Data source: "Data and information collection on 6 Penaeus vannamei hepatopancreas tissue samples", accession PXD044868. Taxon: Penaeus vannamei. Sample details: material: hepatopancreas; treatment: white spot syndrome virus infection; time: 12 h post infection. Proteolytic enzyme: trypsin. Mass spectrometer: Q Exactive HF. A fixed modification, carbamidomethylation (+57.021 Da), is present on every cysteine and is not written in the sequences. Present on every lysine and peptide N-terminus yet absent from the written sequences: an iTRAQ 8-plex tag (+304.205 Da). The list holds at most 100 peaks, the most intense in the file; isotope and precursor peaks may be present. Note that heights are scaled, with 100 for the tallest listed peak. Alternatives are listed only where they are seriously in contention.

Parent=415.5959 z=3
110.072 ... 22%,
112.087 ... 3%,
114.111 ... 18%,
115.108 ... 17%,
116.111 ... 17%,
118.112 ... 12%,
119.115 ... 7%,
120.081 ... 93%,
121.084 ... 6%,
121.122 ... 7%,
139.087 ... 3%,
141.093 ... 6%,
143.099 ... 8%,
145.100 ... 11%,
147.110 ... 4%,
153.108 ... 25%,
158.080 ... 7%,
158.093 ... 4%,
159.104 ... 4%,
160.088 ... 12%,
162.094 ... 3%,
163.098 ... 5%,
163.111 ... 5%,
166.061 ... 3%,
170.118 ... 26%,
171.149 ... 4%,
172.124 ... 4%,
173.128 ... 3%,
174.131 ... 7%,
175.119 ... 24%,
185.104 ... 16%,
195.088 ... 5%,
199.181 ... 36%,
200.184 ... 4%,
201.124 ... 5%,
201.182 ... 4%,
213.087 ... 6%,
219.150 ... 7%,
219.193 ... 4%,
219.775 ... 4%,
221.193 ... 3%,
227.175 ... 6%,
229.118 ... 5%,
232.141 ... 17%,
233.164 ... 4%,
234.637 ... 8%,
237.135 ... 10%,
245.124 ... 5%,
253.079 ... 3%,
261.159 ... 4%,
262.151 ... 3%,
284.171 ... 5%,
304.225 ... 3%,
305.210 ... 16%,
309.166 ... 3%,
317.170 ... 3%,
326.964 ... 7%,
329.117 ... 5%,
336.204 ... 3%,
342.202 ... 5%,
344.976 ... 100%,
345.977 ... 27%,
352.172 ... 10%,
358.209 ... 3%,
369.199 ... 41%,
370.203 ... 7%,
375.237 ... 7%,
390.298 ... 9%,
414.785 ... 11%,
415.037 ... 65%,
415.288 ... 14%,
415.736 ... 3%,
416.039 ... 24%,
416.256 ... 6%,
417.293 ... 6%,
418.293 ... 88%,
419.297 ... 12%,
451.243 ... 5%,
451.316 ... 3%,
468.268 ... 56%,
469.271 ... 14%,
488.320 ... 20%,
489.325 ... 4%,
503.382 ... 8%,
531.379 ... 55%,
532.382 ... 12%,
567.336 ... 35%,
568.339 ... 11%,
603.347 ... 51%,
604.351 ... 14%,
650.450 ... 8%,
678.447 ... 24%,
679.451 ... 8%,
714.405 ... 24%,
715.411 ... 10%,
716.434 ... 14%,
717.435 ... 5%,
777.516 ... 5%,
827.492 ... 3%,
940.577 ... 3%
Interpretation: LLFVVHGR 99%
Mods: only the fixed ones
Molecular formula: C52[13C]7H97N16[15N]O12
Monoisotopic mass: 1243.7708 Da
Matched intensity: 46%
Source protein: Fibronectin type-III domain-containing protein (C7M84_009145, A0A3R7PHX2)
Protein's organism: Penaeus vannamei
Observed mass: 1243.766 Da
Cleavage: one end was not made by the enzyme
Order not shown by the fragments: none
Annotated peaks: immonium H (110.07), immonium R-17 (112.09), reporter (114.11), reporter (115.11), reporter (116.11), reporter (118.11), reporter (119.12), reporter (121.12), y1-17 (158.09), y1 (175.12), y3^2 (185.10), internal HG (195.09), y2 (232.14), internal LF-28 (233.16), y4^2 (234.64), internal VH (237.14), internal LF (261.16), y5^2 (284.17), internal VVH (336.20), y3-17 (352.17), y3 (369.20), y3 13C (370.20), a1 (390.30), b1 (418.29), b1 13C (419.30), y4-17 (451.24), y4 (468.27), y4 13C (469.27), a2 (503.38), b2 (531.38), b2 13C (532.38), y5 (567.34), y5 13C (568.34), a3 (650.45), b3 (678.45), b3 13C (679.45), y6 (714.41), y6 13C (715.41), b4 (777.52), y7 (827.49)